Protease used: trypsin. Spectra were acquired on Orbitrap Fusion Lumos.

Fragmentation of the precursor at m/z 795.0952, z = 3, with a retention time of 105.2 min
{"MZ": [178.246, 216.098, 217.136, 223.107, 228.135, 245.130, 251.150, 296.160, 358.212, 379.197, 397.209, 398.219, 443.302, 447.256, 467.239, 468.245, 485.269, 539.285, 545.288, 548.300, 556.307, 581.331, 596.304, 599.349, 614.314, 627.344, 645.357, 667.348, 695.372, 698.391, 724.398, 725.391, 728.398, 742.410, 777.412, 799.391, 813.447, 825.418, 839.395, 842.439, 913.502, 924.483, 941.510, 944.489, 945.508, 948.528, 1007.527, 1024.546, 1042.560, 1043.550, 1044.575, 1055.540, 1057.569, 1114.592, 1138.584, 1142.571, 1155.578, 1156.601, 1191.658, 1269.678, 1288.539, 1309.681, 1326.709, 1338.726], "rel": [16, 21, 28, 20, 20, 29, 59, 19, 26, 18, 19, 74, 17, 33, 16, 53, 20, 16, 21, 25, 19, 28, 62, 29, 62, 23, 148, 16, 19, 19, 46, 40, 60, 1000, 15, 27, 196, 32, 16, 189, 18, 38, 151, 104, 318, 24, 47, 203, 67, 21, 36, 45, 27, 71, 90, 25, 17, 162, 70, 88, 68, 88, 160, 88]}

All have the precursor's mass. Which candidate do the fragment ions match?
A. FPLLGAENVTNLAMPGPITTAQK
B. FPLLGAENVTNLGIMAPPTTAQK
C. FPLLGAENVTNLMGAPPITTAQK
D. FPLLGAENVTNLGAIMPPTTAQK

B fits best. Ion types: b and y; matched: 13 for A, 18 for B, 12 for C and 16 for D.

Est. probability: 0.95
Peak identities: 447.256 -> y4, 548.300 -> y5, 645.357 -> y6, 742.410 -> y7, 813.447 -> y8, 944.489 -> y9, 1057.569 -> y10, 1114.592 -> y11, 245.130 -> b2, 358.212 -> b3, 599.349 -> b6, 728.398 -> b7, 842.439 -> b8, 941.510 -> b9, 1042.560 -> b10, 1156.601 -> b11, 1269.678 -> b12, 1326.709 -> b13, 627.344 -> y6-H2O, 724.398 -> y7-H2O, 725.391 -> y7-NH3, 398.219 -> y8-H2O^2, 825.418 -> b8-NH3, 924.483 -> b9-NH3, 1024.546 -> b10-H2O, 1138.584 -> b11-H2O, 1309.681 -> b13-NH3, 217.136 -> a2, 216.098 -> TN internal, 228.135 -> NL internal, 296.160 -> PPT internal, 397.209 -> PPTT internal, 468.245 -> PPTTA internal, 581.331 -> PLLGAE internal, 596.304 -> PPTTAQ internal